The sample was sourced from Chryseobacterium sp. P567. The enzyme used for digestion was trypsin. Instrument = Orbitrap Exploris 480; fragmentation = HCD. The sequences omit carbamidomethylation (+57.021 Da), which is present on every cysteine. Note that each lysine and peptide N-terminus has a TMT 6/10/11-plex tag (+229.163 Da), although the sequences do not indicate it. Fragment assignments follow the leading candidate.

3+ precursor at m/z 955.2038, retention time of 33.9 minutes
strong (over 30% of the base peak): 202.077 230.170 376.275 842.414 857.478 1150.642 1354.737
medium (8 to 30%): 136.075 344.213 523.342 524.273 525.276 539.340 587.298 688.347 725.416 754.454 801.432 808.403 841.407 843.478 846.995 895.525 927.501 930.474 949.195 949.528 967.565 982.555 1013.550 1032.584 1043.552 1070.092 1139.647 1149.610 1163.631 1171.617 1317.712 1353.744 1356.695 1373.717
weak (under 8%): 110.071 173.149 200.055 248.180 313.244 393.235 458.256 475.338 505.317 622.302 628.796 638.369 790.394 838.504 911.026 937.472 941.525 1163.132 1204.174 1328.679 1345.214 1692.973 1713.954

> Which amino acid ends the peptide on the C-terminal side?
Residue: lysine (K).

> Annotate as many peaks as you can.
y1 +K = 376.275 | y2 +Y = 539.340 | y3 +W = 725.416 | y4 +I = 838.504 | y5 +G = 895.525 | y6 +S = 982.555 | y8 +PA = 1150.642 | y9^2 +K = 754.454 | y11 +GQ = 1692.973 | y11^2 = 846.995 | y12^2 +Q = 911.026 | y13^2 +L = 967.565 | b1 +N = 344.213 | b2 +N = 458.256 | b3 +E = 587.298 | b4 +T = 688.347 | b5 +I = 801.432 | b6 +E = 930.474 | b7 +L = 1043.552 | b8 +Q = 1171.617 | b10 +GQ = 1356.695 | b11 +K = 1713.954 | b11^2 = 857.478 | b13^2 +PA = 941.525 | b15^2 +SG = 1013.550 | b16^2 +I = 1070.092 | b17^2 +W = 1163.132 | parent-H2O^3 = 949.195 | parent-NH3^3 = 949.528 | imm Y = 136.075 | whole tag = 230.170 | b17^2 isotope = 1163.631

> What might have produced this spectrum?
NNETIELQGQKPASGIWYK
Posterior probability: 0.99
Lower-ranked matches: nothing close

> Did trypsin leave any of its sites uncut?
Zero missed sites.

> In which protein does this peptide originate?
C-type lysozyme inhibitor domain-containing protein (EG352_10270, A0AAD1DWC0, Chryseobacterium indologenes), residues 82 to 100; it is shared, with other genes numbering 1.

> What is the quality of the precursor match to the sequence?
That is an error of +1.7 ppm, since the calculated m/z is 955.2022.